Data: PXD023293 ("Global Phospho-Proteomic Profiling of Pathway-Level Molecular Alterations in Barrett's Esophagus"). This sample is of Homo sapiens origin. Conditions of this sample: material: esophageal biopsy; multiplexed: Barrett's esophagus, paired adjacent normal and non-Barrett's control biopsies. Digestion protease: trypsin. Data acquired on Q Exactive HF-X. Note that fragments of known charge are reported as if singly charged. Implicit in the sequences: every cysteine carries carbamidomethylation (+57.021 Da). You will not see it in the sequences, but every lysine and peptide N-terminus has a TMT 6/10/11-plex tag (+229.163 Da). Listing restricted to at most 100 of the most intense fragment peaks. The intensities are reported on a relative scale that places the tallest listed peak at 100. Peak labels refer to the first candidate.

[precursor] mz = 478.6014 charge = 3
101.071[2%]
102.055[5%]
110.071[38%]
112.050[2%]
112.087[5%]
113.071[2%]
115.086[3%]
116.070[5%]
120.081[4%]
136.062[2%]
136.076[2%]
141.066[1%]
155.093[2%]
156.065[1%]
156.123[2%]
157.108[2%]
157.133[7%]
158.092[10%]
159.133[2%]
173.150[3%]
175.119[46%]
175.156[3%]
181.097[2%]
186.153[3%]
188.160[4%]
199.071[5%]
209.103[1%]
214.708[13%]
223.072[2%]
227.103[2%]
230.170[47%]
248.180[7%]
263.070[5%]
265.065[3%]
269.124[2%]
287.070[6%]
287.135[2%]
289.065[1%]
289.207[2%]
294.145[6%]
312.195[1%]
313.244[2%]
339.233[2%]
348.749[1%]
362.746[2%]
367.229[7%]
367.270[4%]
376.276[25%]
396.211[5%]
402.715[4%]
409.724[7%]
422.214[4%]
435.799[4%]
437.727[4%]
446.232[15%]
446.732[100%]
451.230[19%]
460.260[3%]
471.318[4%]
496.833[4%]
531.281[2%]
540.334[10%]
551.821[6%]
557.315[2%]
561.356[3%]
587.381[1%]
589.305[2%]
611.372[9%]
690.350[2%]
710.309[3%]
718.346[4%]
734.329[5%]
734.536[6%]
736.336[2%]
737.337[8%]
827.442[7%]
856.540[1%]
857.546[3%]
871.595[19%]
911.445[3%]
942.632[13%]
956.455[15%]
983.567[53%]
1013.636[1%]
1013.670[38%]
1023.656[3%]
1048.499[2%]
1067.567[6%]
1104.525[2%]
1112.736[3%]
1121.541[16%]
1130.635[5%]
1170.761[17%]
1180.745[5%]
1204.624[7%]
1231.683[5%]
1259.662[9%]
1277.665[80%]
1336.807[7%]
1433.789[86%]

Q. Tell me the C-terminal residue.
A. R, that is, arginine.

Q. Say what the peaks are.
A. 175.119 (y1 +R), 451.230 (y3 +FE), 710.309 (y6 +GSD), 1067.567 (y7 +K), 367.229 (b1 +H), 362.746 (b2^2 +K), 983.567 (b5 +GSD), 1130.635 (b6 +F), 157.108 (y1-H2O), 158.092 (y1-NH3), 287.135 (y2-NH3), 339.233 (a1), 1433.789 (p), 102.055 (immonium E), 110.071 (immonium H), 112.087 (immonium R-NH3), 120.081 (immonium F), 230.170 (cleaved tag)

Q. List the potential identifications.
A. HKGSDFER
How sure: strong

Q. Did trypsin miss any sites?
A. n = 1; after K2.